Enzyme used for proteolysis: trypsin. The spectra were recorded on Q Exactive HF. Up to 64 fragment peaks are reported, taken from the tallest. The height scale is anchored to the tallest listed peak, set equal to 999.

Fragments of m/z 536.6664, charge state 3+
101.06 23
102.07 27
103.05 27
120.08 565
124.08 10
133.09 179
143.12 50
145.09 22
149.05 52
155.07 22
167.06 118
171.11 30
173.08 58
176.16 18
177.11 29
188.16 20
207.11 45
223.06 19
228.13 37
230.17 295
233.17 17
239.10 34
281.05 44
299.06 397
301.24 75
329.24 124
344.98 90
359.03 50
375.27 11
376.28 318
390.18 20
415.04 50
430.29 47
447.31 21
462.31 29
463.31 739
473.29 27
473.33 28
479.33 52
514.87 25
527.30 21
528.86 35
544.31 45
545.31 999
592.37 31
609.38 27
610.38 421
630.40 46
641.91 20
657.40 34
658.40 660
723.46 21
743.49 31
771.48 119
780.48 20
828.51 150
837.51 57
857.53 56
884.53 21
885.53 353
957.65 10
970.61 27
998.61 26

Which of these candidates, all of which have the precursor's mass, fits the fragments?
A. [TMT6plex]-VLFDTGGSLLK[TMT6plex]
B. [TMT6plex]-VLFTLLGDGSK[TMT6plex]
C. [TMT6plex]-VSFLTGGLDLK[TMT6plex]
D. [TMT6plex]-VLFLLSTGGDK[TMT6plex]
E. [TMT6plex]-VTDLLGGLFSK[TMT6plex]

[TMT6plex]-VTDLLGGLFSK[TMT6plex], listed as E.

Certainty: firm, 99%
Annotated peaks:
m/z 376.28: y1
m/z 463.31: y2
m/z 610.38: y3
m/z 723.46: y4
m/z 780.48: y5
m/z 837.51: y6
m/z 329.24: b1
m/z 430.29: b2
m/z 545.31: b3
m/z 658.40: b4
m/z 771.48: b5
m/z 828.51: b6
m/z 885.53: b7
m/z 998.61: b8
m/z 592.37: y3-H2O
m/z 527.30: b3-H2O
m/z 301.24: a1
m/z 630.40: a4
m/z 743.49: a5
m/z 857.53: a7
m/z 970.61: a8
m/z 143.12: internal LG-CO
m/z 171.11: internal LG
m/z 228.13: internal LGG
m/z 120.08: imm F
m/z 230.17: cleaved tag